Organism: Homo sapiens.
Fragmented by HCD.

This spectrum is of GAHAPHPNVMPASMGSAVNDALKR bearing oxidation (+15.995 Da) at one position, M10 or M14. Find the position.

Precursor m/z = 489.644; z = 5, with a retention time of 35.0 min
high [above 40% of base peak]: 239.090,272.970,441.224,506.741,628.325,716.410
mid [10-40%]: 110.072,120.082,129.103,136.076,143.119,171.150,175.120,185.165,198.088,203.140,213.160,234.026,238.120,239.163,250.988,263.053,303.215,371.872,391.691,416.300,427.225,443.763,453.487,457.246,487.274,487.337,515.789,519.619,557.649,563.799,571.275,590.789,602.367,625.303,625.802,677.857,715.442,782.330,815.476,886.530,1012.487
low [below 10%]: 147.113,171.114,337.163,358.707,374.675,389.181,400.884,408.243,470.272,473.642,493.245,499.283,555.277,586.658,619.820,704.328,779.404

There is a fit between b10 2+ at 506.741, b12 2+ at 590.789 and b10 at 1012.487 and M14, and none between b10 2+ at 506.741, b12 2+ at 590.789 and b10 at 1012.487 and M10. The modification lies on M14, hence GAHAPHPNVMPASM(+15.99)GSAVNDALKR.

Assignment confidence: confident
Fragment matches:
m/z 110.072: H immonium
m/z 143.119: int AV-CO
m/z 171.114: int AV
m/z 175.120: y1
m/z 303.215: y2
m/z 337.163: b4
m/z 358.707: y6 2+
m/z 391.691: b8 2+
m/z 408.243: y7 2+
m/z 416.300: y3
m/z 441.224: b9 2+
m/z 443.763: y8 2+
m/z 487.274: y9 2+
m/z 487.337: y4
m/z 506.741: b10 2+
m/z 515.789: y10 2+
m/z 555.277: b11 2+
m/z 571.275: b6
m/z 590.789: b12 2+
m/z 602.367: y5
m/z 625.802: b13-NH3 2+
m/z 716.410: y6
m/z 815.476: y7
m/z 1012.487: b10